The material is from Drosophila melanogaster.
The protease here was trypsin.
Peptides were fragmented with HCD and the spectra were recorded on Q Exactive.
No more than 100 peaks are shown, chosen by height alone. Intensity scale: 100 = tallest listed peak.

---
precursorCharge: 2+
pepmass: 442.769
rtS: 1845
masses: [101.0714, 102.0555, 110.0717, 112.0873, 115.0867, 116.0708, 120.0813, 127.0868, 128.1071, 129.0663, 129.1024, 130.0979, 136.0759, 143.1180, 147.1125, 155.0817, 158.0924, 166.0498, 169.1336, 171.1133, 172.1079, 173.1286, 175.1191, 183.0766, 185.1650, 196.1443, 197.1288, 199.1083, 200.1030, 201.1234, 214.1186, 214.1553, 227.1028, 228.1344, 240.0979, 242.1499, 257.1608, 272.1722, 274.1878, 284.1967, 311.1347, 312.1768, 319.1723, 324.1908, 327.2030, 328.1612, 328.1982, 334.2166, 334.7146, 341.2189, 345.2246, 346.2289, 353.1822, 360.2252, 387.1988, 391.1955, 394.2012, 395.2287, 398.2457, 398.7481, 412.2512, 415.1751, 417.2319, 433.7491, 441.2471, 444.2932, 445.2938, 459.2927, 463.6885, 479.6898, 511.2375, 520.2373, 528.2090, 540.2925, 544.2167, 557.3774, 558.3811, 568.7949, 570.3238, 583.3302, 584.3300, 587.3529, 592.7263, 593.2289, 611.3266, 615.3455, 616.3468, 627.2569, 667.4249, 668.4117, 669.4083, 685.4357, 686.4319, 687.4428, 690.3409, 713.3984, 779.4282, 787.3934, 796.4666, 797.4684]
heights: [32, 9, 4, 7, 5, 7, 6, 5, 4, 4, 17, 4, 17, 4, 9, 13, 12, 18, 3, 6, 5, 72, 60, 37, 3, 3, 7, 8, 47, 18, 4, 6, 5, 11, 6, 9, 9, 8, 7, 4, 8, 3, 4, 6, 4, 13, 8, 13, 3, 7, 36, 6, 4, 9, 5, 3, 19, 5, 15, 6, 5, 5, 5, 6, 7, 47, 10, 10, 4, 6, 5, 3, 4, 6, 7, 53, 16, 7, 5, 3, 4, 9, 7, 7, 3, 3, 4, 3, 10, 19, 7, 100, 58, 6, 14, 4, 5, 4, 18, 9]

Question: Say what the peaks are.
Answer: y1 = 175.1191; y2 = 274.1878; y3 = 345.2246; y5 = 557.3774; y6 = 685.4357; b2 = 200.1030; b3 = 328.1612; y1-NH3 = 158.0924; y2-NH3 = 257.1608; y3-NH3 = 328.1982; y6-NH3 = 668.4117; y7-NH3 = 796.4666; b2-NH3 = 183.0766; b3-NH3 = 311.1347; a2 = 172.1079; VA-CO internal = 143.1180; VA internal = 171.1133; QL-CO internal = 214.1553; QL internal = 242.1499; LVA internal = 284.1967; QLV internal = 341.2189; imm Q = 101.0714; imm R-NH3 = 112.0873; y3 13C = 346.2289; y5 13C = 558.3811; y7-NH3 13C = 797.4684

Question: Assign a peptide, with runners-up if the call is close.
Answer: AQQLVAVR
Assignment confidence: confident, 98%

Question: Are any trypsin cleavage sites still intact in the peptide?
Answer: No.

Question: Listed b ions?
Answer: b2 and b3.

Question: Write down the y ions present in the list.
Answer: y1, y2, y3, y5 and y6.